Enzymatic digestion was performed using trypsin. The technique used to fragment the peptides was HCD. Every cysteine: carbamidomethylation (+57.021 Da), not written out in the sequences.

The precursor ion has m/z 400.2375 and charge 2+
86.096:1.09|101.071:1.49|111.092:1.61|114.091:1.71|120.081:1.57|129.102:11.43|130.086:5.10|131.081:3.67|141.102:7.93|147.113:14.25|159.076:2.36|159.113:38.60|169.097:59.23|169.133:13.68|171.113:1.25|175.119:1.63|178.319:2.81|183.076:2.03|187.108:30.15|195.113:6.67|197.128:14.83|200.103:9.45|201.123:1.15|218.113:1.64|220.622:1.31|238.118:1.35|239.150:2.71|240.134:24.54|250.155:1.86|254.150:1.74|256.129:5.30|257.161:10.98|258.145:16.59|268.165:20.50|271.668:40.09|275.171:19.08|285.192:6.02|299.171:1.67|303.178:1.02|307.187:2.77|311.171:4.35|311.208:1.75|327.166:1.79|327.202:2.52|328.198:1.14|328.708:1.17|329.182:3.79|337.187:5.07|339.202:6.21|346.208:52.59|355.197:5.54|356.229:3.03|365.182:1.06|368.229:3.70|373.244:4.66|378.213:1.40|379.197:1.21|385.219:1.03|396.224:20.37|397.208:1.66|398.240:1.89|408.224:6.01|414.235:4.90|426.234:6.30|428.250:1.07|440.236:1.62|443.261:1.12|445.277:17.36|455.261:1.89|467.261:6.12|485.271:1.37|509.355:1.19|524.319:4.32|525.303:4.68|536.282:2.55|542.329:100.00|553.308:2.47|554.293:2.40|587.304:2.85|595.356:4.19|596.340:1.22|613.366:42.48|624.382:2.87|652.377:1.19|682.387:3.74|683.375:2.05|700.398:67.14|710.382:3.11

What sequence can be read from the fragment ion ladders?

For precursor m/z 400.2375 and charge 2+: neutral mass 798.460 Da.

For the y series, read from the C-terminus and start from water plus a proton (19.018):
y1 147.113: +128.095 = K
y2 275.171: +128.058 = Q
y3 346.208: +71.037 = A
y4 445.277: +99.069 = V
y5 542.329: +97.052 = P
y6 613.366: +71.037 = A
y7 700.398: +87.032 = S
What is left from the last y ion to MH+: 99.07 = V

b ladder (N-terminus first), start = proton (1.007):
b2 187.108: +186.101 = a gap that could be S + V
b3 258.145: +71.037 = A
b4 355.197: +97.052 = P
b6 525.303: +170.106 = a gap that could be A + V, or G + L/I
Last b ion to MH+ minus water: 256.15 = a gap that could be K + Q

Assigned peptide VSAPVAQK, theoretical mass 798.460 Da.

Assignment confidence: 99%
Annotated peaks: {"y1": 147.11, "y2": 275.17, "y3": 346.21, "y4": 445.28, "y5": 542.33, "y5^2+": 271.67, "y6": 613.37, "y6^2+": 307.19, "y7": 700.40, "b2": 187.11, "b3": 258.15, "b4": 355.20, "b6": 525.30, "y1-18": 129.10, "y1-17": 130.09, "y2-18": 257.16, "y3-18": 328.20, "y3-17": 329.18, "y4-17": 428.25, "y6-17": 596.34, "y7-18": 682.39, "y7-17": 683.38, "b2-18": 169.10, "b3-18": 240.13, "b4-18": 337.19, "a2": 159.11, "a4": 327.20, "internal-SA-28": 131.08, "internal-SA": 159.08, "internal-PV-28": 169.13, "internal-VA": 171.11, "internal-PV": 197.13, "internal-AQ": 200.10, "internal-SAP-18": 238.12, "internal-SAP": 256.13, "internal-APV": 268.17, "internal-VAQ": 299.17, "internal-APVA": 339.20, "internal-PVAQ": 396.22, "imm(Q)": 101.07}